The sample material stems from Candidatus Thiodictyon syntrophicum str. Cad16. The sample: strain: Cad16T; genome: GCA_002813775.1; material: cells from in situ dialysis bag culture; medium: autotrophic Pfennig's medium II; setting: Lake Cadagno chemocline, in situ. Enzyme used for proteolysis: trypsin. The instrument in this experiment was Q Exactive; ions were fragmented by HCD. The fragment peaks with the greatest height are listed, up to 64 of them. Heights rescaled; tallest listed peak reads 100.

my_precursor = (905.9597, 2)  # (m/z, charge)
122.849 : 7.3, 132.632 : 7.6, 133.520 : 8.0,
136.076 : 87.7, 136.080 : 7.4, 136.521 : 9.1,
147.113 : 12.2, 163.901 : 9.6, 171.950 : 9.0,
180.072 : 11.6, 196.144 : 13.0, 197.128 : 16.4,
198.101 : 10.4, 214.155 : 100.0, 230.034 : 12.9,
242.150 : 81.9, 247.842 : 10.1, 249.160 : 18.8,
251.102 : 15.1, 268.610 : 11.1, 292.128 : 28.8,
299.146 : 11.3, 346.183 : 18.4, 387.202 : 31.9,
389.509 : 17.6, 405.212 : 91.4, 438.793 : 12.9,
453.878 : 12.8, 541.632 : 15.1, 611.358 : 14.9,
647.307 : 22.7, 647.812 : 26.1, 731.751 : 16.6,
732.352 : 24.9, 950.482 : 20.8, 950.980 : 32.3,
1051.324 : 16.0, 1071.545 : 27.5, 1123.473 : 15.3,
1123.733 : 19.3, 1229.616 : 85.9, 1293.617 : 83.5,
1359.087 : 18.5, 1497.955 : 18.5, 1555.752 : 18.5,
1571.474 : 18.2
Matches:
1. QIYIPM(+15.99)FAVAQDDGVK [90%]
Mods: oxidation on M6; Monoisotopic mass: 1809.8971 Da; Error: +4.3 ppm; Matched intensity: 55%; From protein: aconitate hydratase (THSYN_26575, A0A2K8UGA2); Position in protein: 580-595; Protein's organism: Candidatus Thiodictyon; Order not fixed by the main ion series: Q1-I2, P5-V9, A10-V15
Identified fragments: 136.076: Y immonium, 147.113: y(1), 214.155: a(2), 242.150: b(2), 387.202: b(3)-18, 405.212: b(3), 647.307: y(12)^2, 647.812: y(12)^2 isotope, 732.352: y(7), 1229.616: y(12)-64, 1293.617: y(12)